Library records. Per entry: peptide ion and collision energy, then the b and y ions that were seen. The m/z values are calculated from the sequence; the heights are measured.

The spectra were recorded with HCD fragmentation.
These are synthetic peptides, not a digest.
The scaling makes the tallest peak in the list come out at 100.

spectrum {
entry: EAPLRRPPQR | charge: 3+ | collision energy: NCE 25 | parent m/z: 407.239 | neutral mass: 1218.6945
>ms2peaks
  m_z 175.1190, int 40, label y(1)
  m_z 201.0870, int 15, label b(2)
  m_z 249.1452, int 30, label y(4)^2
  m_z 327.1957, int 15, label y(5)^2
  m_z 362.2166, int 100, label b(6)^2
  m_z 400.2303, int 20, label y(3)
  m_z 405.2463, int 10, label y(6)^2
  m_z 497.2831, int 100, label y(4)
  m_z 510.3147, int 60, label y(8)^2
  m_z 523.2987, int 65, label b(9)^2
  m_z 545.8333, int 5, label y(9)^2
  m_z 723.4260, int 5, label b(6)
}

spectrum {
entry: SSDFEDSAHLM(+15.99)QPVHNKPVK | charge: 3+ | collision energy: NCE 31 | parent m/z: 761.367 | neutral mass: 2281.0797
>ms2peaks
  m_z 147.1128, int 33, label y(1)
  m_z 175.0713, int 55, label b(2)
  m_z 246.1812, int 6, label y(2)
  m_z 290.0983, int 100, label b(3)
  m_z 343.2340, int 65, label y(3)
  m_z 361.7190, int 10, label y(6)^2
  m_z 437.1667, int 13, label b(4)
  m_z 459.7796, int 17, label y(8)^2
  m_z 471.3289, int 13, label y(4)
  m_z 566.2093, int 10, label b(5)
  m_z 585.3719, int 20, label y(5)
  m_z 597.3266, int 5, label y(10)^2
  m_z 653.8687, int 10, label y(11)^2
  m_z 681.2362, int 4, label b(6)
  m_z 757.9166, int 19, label y(13)^2
  m_z 801.4327, int 45, label y(14)^2
  m_z 821.4992, int 4, label y(7)
  m_z 858.9462, int 89, label y(15)^2
  m_z 918.5519, int 52, label y(8)
  m_z 923.4674, int 93, label y(16)^2
  m_z 976.3643, int 4, label b(9)
  m_z 997.0016, int 73, label y(17)^2
  m_z 1054.5151, int 66, label y(18)^2
  m_z 1068.4944, int 5, label b(19)^2
  m_z 1098.0311, int 4, label y(19)^2
  m_z 1193.6460, int 10, label y(10)
  m_z 1306.7300, int 4, label y(11)
}

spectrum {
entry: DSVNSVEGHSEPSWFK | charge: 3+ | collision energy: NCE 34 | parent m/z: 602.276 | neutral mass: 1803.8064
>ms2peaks
  m_z 147.1128, int 100, label y(1)
  m_z 203.0663, int 87, label b(2)
  m_z 294.1812, int 79, label y(2)
  m_z 302.1347, int 7, label b(3)
  m_z 332.6763, int 3, label y(5)^2
  m_z 416.1776, int 5, label b(4)
  m_z 480.2605, int 16, label y(3)
  m_z 503.2096, int 2, label b(5)
  m_z 509.2431, int 22, label y(8)^2
  m_z 537.7538, int 25, label y(9)^2
  m_z 567.2925, int 9, label y(4)
  m_z 602.2780, int 43, label b(6)
  m_z 651.8093, int 23, label y(11)^2
  m_z 664.3453, int 65, label y(5)
  m_z 695.3253, int 42, label y(12)^2
  m_z 752.3468, int 52, label y(13)^2
  m_z 793.3879, int 15, label y(6)
  m_z 801.8810, int 11, label y(14)^2
  m_z 880.4199, int 32, label y(7)
  m_z 1017.4789, int 9, label y(8)
  m_z 1074.5004, int 18, label y(9)
  m_z 1203.5430, int 12, label y(10)
}

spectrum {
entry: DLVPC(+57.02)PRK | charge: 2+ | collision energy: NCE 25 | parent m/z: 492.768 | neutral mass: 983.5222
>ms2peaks
  m_z 147.1128, int 2, label y(1)
  m_z 229.1183, int 48, label b(2)
  m_z 328.1867, int 16, label b(3)
  m_z 329.1787, int 36, label y(5)^2
  m_z 378.7129, int 14, label y(6)^2
  m_z 400.2667, int 2, label y(3)
  m_z 435.2549, int 2, label y(7)^2
  m_z 560.2973, int 2, label y(4)
  m_z 657.3501, int 100, label y(5)
  m_z 756.4185, int 5, label y(6)
}

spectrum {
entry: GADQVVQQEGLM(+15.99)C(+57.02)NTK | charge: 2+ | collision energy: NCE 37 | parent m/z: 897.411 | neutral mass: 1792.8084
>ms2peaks
  m_z 129.0659, int 17, label b(2)
  m_z 147.1128, int 4, label y(1)
  m_z 244.0928, int 100, label b(3)
  m_z 248.1605, int 7, label y(2)
  m_z 362.2034, int 13, label y(3)
  m_z 372.1514, int 25, label b(4)
  m_z 471.2198, int 20, label b(5)
  m_z 522.2341, int 35, label y(4)
  m_z 570.2882, int 3, label b(6)
  m_z 669.2695, int 18, label y(5)
  m_z 782.3535, int 4, label y(6)
  m_z 839.3750, int 17, label y(7)
  m_z 968.4176, int 11, label y(8)
  m_z 1096.4762, int 4, label y(9)
  m_z 1224.5348, int 6, label y(10)
  m_z 1323.6031, int 9, label y(11)
}

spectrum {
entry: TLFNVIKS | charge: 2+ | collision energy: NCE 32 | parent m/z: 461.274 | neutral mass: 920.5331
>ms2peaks
  m_z 106.0499, int 4, label y(1)
  m_z 215.1390, int 65, label b(2)
  m_z 234.1448, int 68, label y(2)
  m_z 347.2289, int 35, label y(3)
  m_z 354.2080, int 1, label y(6)^2
  m_z 446.2973, int 21, label y(4)
  m_z 476.2504, int 6, label b(4)
  m_z 560.3402, int 30, label y(5)
  m_z 575.3188, int 11, label b(5)
  m_z 707.4086, int 100, label y(6)
  m_z 820.4927, int 7, label y(7)
}